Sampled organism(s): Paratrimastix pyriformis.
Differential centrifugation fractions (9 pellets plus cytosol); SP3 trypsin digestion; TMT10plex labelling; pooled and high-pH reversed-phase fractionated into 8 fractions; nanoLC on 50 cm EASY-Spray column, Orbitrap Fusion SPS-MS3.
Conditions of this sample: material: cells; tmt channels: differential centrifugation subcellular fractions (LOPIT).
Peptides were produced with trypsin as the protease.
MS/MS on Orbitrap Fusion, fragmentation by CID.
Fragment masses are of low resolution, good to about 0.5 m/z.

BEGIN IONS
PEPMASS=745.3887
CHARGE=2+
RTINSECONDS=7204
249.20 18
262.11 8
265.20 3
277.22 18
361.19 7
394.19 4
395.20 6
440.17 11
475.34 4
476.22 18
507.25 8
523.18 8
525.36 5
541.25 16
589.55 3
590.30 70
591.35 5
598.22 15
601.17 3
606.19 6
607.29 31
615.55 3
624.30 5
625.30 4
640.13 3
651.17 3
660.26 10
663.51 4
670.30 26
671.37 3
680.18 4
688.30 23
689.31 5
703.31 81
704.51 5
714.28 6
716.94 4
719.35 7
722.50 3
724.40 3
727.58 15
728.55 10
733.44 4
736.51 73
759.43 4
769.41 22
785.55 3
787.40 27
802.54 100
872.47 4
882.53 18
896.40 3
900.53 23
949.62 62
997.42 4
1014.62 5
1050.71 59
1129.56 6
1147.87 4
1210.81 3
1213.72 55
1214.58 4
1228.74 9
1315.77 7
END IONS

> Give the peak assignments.
| m/z | ion |
|---|---|
| 249.20 | a2 |
| 262.11 | y2 |
| 277.22 | b2 |
| 361.19 | y3 |
| 440.17 | b3 |
| 475.34 | y8²⁺ |
| 476.22 | y4 |
| 523.18 | b4-H2O |
| 541.25 | b4 |
| 590.30 | y5 |
| 591.35 | y5 iso1 |
| 607.29 | y10²⁺ |
| 660.26 | a5 |
| 670.30 | b5-H2O |
| 671.37 | b5-H2O iso1 |
| 688.30 | b5 |
| 689.31 | b5 iso1 |
| 703.31 | y6 |
| 704.51 | y6 iso1 |
| 736.51 | precursor-H2O²⁺ |
| 759.43 | a6 |
| 769.41 | b6-H2O |
| 785.55 | y7-NH3 |
| 787.40 | b6 |
| 802.54 | y7 |
| 872.47 | a7 |
| 882.53 | b7-H2O |
| 900.53 | b7 |
| 949.62 | y8 |
| 997.42 | b8-NH3 |
| 1014.62 | b8 |
| 1050.71 | y9 |
| 1129.56 | b9 |
| 1213.72 | y10 |
| 1214.58 | y10 iso1 |
| 1228.74 | b10 |
| 1315.77 | b11 |

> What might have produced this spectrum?
YLYTFVLNDVSR (99%)

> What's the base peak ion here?
The peak at m/z 802.54 is the ion y7, which here means the last 7 residues (VLNDVSR), charge 1+.